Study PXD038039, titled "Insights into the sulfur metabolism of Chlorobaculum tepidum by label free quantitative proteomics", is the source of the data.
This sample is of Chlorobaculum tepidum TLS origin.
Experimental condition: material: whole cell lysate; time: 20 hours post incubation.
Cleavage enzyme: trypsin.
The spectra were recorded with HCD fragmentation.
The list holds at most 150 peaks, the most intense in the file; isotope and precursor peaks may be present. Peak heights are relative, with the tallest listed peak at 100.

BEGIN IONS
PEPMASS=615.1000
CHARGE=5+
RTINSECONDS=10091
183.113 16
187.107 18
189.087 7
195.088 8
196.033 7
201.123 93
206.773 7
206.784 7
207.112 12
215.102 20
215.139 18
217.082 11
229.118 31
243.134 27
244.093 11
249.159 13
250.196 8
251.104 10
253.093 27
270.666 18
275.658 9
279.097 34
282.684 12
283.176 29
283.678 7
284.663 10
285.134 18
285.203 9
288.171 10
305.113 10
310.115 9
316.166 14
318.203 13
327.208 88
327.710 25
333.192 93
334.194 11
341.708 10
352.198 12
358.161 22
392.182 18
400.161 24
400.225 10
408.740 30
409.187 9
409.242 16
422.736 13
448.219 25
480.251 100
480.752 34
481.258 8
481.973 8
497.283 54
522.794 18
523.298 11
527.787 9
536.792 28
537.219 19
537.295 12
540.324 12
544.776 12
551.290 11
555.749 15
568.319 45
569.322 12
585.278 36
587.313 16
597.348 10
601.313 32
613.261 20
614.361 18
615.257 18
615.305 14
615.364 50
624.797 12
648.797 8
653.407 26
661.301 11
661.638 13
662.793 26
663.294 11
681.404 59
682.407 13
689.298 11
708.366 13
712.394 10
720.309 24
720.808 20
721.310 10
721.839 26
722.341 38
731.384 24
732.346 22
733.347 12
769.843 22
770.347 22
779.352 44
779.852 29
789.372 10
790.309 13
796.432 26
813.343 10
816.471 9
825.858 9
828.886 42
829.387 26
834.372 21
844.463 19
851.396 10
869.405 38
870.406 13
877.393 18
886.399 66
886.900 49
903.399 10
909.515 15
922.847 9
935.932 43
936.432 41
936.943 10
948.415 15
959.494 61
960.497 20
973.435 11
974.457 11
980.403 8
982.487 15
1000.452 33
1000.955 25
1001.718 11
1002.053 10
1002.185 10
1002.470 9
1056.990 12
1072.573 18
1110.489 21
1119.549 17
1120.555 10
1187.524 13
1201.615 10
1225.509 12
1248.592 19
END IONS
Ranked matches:
  RKPDALYDLEVDVDGHEHIHFHDWK: 0.99
Calculated mass: 3070.4686 Da; Precursor error: -1.6 ppm; Share of listed intensity explained: 64%; Backbone bonds with an ion: 20 of 24; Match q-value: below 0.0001; Species: Chlorobaculum tepidum; Precursor neutral mass: 3070.464 Da; Order taken from the database: R1-K2, P3-D4, G15-H16, W24-K25
Assigned peaks:
  333.192 y2 +WK
  448.219 y3 +D
  585.278 y4 +H
  732.346 y5 +F
  869.405 y6 +H
  982.487 y7 +I
  1119.549 y8 +H
  1248.592 y9 +E
  624.797 y9 2+
  721.839 y11 2+ +GH
  779.352 y12 2+ +D
  828.886 y13 2+ +V
  886.399 y14 2+ +D
  935.932 y15 2+ +V
  1000.452 y16 2+ +E
  1056.990 y17 2+ +L
  285.203 b2 +RK
  497.283 b4 +PD
  568.319 b5 +A
  284.663 b5 2+
  681.404 b6 +L
  844.463 b7 +Y
  422.736 b7 2+
  959.494 b8 +D
  480.251 b8 2+
  1072.573 b9 +L
  536.792 b9 2+
  1201.615 b10 +E
  601.313 b10 2+
  708.366 b12 2+ +VD
  316.166 y2-NH3
  358.161 y5-NH3 2+
  851.396 y6-H2O
  877.393 y14-H2O 2+
  1187.524 y19-NH3 2+
  551.290 b5-NH3
  275.658 b5-H2O 2+
  527.787 b9-H2O 2+
  540.324 a5
  653.407 a6
  816.471 a7
  187.107 internal-VD-CO
  195.088 internal-GH
  201.123 internal-DL-CO
  215.102 internal-VD
  215.139 internal-LE-CO
  229.118 internal-DL
  243.134 internal-LE
  251.104 internal-YD-CO
  253.093 internal-HD
  279.097 internal-YD
  285.134 internal-HF
  310.115 internal-DGH
  392.182 internal-LYD
  400.161 internal-FHD
  537.219 internal-HFHD
  334.194 y2 isotope
  480.752 b8 2+ isotope
  481.258 b8 2+ 2nd isotope
  537.295 b9 2+ isotope
  569.322 b5 isotope
  682.407 b6 isotope
  722.341 y11 2+ isotope
  733.347 y5 isotope
  779.852 y12 2+ isotope
  829.387 y13 2+ isotope
  870.406 y6 isotope
  886.900 y14 2+ isotope
  936.432 y15 2+ isotope
  960.497 b8 isotope
  1000.955 y16 2+ isotope
  1120.555 y8 isotope